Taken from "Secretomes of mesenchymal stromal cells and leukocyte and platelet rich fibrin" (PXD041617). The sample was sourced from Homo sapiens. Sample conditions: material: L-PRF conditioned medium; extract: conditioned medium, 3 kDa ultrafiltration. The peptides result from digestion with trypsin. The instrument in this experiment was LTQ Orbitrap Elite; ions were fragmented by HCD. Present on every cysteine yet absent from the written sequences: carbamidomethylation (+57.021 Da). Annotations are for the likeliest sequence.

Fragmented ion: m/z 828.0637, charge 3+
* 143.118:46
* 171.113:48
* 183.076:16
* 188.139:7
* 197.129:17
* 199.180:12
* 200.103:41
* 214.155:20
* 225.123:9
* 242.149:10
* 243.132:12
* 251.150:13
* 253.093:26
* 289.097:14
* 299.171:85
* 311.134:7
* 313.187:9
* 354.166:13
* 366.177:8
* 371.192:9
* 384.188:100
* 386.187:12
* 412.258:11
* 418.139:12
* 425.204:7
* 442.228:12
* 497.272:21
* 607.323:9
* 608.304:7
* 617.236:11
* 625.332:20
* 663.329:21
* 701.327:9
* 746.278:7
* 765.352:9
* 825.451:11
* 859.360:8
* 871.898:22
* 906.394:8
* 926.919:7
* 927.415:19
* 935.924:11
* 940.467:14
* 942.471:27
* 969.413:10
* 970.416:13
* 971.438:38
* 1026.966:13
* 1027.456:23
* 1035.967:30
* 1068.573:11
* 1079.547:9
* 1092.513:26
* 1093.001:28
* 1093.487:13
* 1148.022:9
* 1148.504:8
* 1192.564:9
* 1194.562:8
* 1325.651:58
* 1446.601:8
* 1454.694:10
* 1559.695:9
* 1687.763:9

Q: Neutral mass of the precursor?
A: 2481.169 Da, calculated as (m/z − 1.00728) × 3.

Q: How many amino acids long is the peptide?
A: Length: 21 residues.

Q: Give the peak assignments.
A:
| m/z | ion |
|---|---|
| 384.188 | y3 +HDI |
| 497.272 | y4 +I |
| 625.332 | y5 +Q |
| 825.451 | y7 +TV |
| 940.467 | y8 +D |
| 1068.573 | y9 +K |
| 1325.651 | y11 +PC |
| 663.329 | y11^2 |
| 1454.694 | y12 +E |
| 871.898 | y14^2 +CQ |
| 935.924 | y15^2 +Q |
| 971.438 | y16^2 +A |
| 1035.967 | y17^2 +E |
| 1092.513 | y18^2 +L |
| 171.113 | b2 +VA |
| 299.171 | b3 +Q |
| 412.258 | b4 +L |
| 366.177 | y3-H2O |
| 607.323 | y5-H2O |
| 608.304 | y5-NH3 |
| 926.919 | y15-H2O^2 |
| 927.415 | y15-NH3^2 |
| 1026.966 | y17-H2O^2 |
| 1027.456 | y17-NH3^2 |
| 1148.022 | y19-NH3^2 |
| 143.118 | a2 |
| 200.103 | int(AQ) |
| 214.155 | int(QL-CO) |
| 225.123 | int(LE-H2O) |
| 242.149 | int(QL) |
| 243.132 | int(LE) |
| 251.150 | int(IH) |
| 253.093 | int(HD) |
| 289.097 | int(QC) |
| 313.187 | int(AQL) |
| 371.192 | int(QLE) |
| 386.187 | int(PCK) |
| 418.139 | int(CQE) |
| 442.228 | int(AQLE) |
| 701.327 | int(PCKDTV) |

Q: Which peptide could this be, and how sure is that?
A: VAQLEAQCQEPCKDTVQIHDI (prob. 0.99)